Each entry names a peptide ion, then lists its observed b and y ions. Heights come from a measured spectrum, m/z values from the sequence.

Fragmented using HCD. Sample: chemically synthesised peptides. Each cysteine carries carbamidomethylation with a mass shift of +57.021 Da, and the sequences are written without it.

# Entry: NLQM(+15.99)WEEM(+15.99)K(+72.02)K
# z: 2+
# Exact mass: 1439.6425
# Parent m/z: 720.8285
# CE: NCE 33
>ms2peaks
- [938.429,100] [y6]
- [147.113,87] [y1]
- [356.193,71] [b3]
- [752.349,70] [y5]
- [347.229,62] [y2]
- [623.307,56] [y4]
- [1085.464,52] [y7]
- [228.134,51] [b2]
- [494.264,35] [y3]
- [503.228,28] [b4]
- [1213.523,23] [y8]
- [607.265,11] [y8 2+]
- [469.718,10] [y6 2+]
$$$$

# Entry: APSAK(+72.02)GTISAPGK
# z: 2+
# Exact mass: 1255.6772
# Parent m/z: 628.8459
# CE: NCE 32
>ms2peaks
- [301.187,100] [y3]
- [593.327,51] [y12 2+]
- [730.409,40] [y8]
- [169.097,28] [b2]
- [1088.595,25] [y11]
- [256.129,20] [b3]
- [459.256,18] [y5]
- [930.525,16] [y9]
- [372.224,15] [y4]
- [204.134,14] [y2]
- [527.282,13] [b5]
- [147.113,12] [y1]
- [1001.563,12] [y10]
- [327.166,9] [b4]
- [673.388,8] [y7]
- [572.340,5] [y6]
- [885.468,4] [b9]
- [465.766,4] [y9 2+]
- [956.505,4] [b10]
- [798.436,3] [b8]
- [685.352,2] [b7]
- [544.801,2] [y11 2+]
- [1185.647,1] [y12]
- [1110.579,1] [b12]
- [292.656,1] [b6 2+]
- [1053.557,1] [b11]
- [399.721,1] [b8 2+]
$$$$

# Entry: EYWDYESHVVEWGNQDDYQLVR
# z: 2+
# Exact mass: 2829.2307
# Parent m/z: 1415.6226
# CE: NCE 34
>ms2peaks
- [678.393,100] [y5]
- [1207.570,71] [y10]
- [175.119,67] [y1]
- [793.420,65] [y6]
- [1621.760,59] [y13]
- [1393.650,58] [y11]
- [1522.692,56] [y12]
- [293.113,37] [b2]
- [1110.416,32] [b8]
- [1209.485,28] [b9]
- [594.219,24] [b4]
- [1720.829,20] [y14]
- [1308.553,19] [b10]
- [1150.549,18] [y9]
- [908.447,18] [y7]
- [757.283,16] [b5]
- [387.271,16] [y3]
- [515.330,15] [y4]
- [274.187,14] [y2]
- [886.325,12] [b6]
- [973.357,10] [b7]
- [1036.506,9] [y8]
$$$$

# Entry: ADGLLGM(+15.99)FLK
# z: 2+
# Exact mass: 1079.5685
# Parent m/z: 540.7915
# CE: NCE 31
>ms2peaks
- [724.406,100] [y6]
- [357.177,51] [b4]
- [244.093,47] [b3]
- [611.322,43] [y5]
- [187.071,39] [b2]
- [470.261,28] [b5]
- [894.512,17] [y8]
- [147.113,14] [y1]
- [837.490,8] [y7]
- [362.707,5] [y6 2+]
- [407.265,4] [y3]
- [554.301,3] [y4]
- [674.318,2] [b7]
$$$$

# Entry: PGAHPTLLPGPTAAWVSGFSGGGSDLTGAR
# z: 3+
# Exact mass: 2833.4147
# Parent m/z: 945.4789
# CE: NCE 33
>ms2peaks
- [1268.587,100] [y14]
- [787.446,78] [b8]
- [977.465,67] [y11]
- [890.433,46] [y10]
- [1181.555,46] [y13]
- [175.119,39] [y1]
- [1367.655,34] [y15]
- [517.309,33] [y5]
- [1281.695,32] [b14]
- [1124.533,26] [y12]
- [833.411,20] [y9]
- [363.178,18] [b4]
- [941.520,16] [b10]
- [605.833,16] [b13 2+]
- [570.314,14] [b12 2+]
- [489.236,14] [y11 2+]
- [734.391,13] [b15 2+]
- [674.362,12] [b7]
- [1266.630,12] [b27 2+]
- [1467.774,10] [b15]
- [1553.734,9] [y16]
- [632.336,9] [y6]
- [783.925,8] [b16 2+]
- [226.119,8] [b3]
- [776.390,7] [y8]
- [1624.771,7] [y17]
- [155.081,7] [b2]
- [404.225,6] [y4]
- [303.178,6] [y3]
- [460.230,5] [b5]
$$$$

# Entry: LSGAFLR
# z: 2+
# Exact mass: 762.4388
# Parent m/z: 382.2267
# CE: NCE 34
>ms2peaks
- [563.330,100] [y5]
- [175.119,48] [y1]
- [506.309,26] [y4]
- [258.145,14] [b3]
- [201.123,11] [b2]
- [435.271,4] [y3]
- [288.203,1] [y2]
- [329.182,1] [b4]
$$$$

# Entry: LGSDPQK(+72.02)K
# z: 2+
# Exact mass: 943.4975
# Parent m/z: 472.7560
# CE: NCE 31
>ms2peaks
- [572.340,100] [y4]
- [831.421,67] [y7]
- [171.113,41] [b2]
- [774.399,21] [y6]
- [347.229,20] [y2]
- [286.674,19] [y4 2+]
- [687.367,13] [y5]
- [147.113,12] [y1]
- [258.145,12] [b3]
- [373.172,12] [b4]
- [475.287,4] [y3]
- [344.187,2] [y5 2+]
- [470.225,2] [b5]
- [798.399,2] [b7]
- [387.703,1] [y6 2+]
- [416.214,1] [y7 2+]
- [598.283,1] [b6]
- [399.703,1] [b7 2+]
$$$$

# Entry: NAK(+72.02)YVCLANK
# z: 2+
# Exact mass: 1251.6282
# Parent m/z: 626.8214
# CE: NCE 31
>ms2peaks
- [386.203,100] [b3]
- [147.113,56] [y1]
- [332.193,37] [y3]
- [186.087,36] [b2]
- [261.156,26] [y2]
- [445.277,19] [y4]
- [1106.530,16] [b9]
- [569.800,14] [y9 2+]
- [549.267,11] [b4]
- [648.335,5] [b5]
- [921.450,4] [b7]
- [461.229,2] [b7 2+]
- [1138.593,2] [y9]
- [992.487,1] [b8]
- [404.687,1] [b6 2+]
- [704.376,1] [y6]
$$$$

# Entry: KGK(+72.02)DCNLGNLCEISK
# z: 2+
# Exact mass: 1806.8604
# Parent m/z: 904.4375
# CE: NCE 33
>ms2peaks
- [749.386,100] [y6]
- [147.113,47] [y1]
- [234.145,32] [y2]
- [476.271,17] [y4]
- [347.229,16] [y3]
- [920.451,12] [y8]
- [186.124,12] [b2]
$$$$

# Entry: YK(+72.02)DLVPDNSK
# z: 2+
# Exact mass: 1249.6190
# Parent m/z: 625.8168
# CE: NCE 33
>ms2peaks
- [560.267,100] [y5]
- [887.447,31] [y8]
- [479.214,27] [b3]
- [364.187,17] [b2]
- [659.336,15] [y6]
- [348.188,12] [y3]
- [772.420,8] [y7]
- [147.113,6] [y1]
- [592.298,6] [b4]
- [1087.563,4] [y9]
- [463.215,4] [y4]
- [234.145,3] [y2]
- [691.366,2] [b5]
- [544.285,1] [y9 2+]
- [330.172,1] [y6 2+]
$$$$